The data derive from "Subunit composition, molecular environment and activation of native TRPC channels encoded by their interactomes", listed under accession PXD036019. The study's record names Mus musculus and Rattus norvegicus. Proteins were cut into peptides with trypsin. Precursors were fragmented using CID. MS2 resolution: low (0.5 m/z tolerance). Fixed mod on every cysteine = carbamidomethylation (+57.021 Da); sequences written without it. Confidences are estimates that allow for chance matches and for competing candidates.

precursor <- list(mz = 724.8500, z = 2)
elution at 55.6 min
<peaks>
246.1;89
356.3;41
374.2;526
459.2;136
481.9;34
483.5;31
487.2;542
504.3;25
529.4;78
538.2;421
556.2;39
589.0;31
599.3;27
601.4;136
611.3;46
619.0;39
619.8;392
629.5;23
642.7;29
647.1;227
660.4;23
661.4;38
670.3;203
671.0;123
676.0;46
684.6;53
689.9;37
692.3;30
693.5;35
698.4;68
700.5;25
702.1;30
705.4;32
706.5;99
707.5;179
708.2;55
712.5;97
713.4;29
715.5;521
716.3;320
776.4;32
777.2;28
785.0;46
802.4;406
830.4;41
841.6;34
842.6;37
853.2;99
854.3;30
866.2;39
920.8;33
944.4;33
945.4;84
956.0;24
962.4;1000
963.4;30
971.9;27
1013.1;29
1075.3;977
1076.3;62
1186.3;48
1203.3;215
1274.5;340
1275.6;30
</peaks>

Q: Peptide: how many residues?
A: 12 residues.

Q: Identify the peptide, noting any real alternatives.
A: [Gln->pyro-Glu]-QVYICSNNIQAR
Posterior probability: 0.99

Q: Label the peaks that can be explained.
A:
m/z 246.1: y(2)
m/z 601.4: y(5)
m/z 802.4: y(7)
m/z 962.4: y(8)
m/z 538.2: y(9)²⁺
m/z 619.8: y(10)²⁺
m/z 647.1: b(5)
m/z 1203.3: b(10)
m/z 1274.5: b(11)
m/z 698.4: y(6)-NH3
m/z 830.4: b(7)-H2O
m/z 459.2: a(4)
m/z 374.2: y(3) or b(3)
m/z 487.2: y(4) or b(4)
m/z 945.4: b(8)-NH3 or y(8)-NH3
m/z 1075.3: y(9) or b(9)
m/z 963.4: y(8) M+1
m/z 1275.6: b(11) M+1

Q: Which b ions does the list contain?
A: b5, b10 and b11.